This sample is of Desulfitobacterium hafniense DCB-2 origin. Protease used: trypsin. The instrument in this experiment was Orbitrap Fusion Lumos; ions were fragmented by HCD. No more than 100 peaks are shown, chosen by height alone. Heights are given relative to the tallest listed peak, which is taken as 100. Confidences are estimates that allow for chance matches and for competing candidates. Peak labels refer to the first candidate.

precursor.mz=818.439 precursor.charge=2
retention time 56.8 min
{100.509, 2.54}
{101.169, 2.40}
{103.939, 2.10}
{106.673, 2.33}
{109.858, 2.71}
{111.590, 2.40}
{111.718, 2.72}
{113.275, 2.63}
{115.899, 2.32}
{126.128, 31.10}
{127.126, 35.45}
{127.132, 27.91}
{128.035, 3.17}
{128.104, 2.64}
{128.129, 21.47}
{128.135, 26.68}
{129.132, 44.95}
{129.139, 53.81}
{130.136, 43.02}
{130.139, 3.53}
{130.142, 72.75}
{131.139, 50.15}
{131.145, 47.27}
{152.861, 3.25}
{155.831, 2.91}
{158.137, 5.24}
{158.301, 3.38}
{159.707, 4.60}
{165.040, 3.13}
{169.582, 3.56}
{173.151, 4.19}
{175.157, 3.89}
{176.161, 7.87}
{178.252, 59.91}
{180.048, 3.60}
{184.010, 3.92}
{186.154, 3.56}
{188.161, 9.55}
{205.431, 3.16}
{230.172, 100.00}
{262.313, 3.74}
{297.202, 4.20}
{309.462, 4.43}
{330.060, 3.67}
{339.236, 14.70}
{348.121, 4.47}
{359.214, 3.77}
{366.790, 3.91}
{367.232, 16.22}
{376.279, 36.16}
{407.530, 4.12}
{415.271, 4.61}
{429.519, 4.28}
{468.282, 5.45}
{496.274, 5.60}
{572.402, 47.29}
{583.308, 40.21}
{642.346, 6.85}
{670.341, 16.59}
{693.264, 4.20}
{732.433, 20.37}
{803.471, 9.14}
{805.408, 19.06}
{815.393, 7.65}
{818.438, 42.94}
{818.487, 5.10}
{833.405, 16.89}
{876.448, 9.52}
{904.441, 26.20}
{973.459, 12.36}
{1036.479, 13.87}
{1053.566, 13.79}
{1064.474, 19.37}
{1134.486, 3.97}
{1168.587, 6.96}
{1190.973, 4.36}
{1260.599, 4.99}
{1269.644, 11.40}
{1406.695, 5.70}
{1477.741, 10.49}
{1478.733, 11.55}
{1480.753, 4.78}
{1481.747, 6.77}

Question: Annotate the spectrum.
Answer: 376.279 is y1, 572.402 is y3, 732.433 is y4, 803.471 is y5, 1053.566 is y7, 1168.587 is y8, 1269.644 is y9, 367.232 is b1, 468.282 is b2, 583.308 is b3, 670.341 is b4, 833.405 is b5, 904.441 is b6, 1064.474 is b7, 1260.599 is b9, 815.393 is b5-18, 339.236 is a1, 642.346 is a4, 805.408 is a5, 876.448 is a6, 1036.479 is a7, 818.438 is precursor(2+), 230.172 is tag ion, 126.128 is reporter ion, 127.126 is reporter ion, 127.132 is reporter ion, 128.129 is reporter ion, 128.135 is reporter ion, 129.132 is reporter ion, 129.139 is reporter ion, 130.136 is reporter ion, 130.139 is reporter ion, 130.142 is reporter ion, 131.139 is reporter ion, 131.145 is reporter ion

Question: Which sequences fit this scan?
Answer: (tmt)-HTDSYAC(cam)PVK(tmt)
Match confidence: very strong, 99%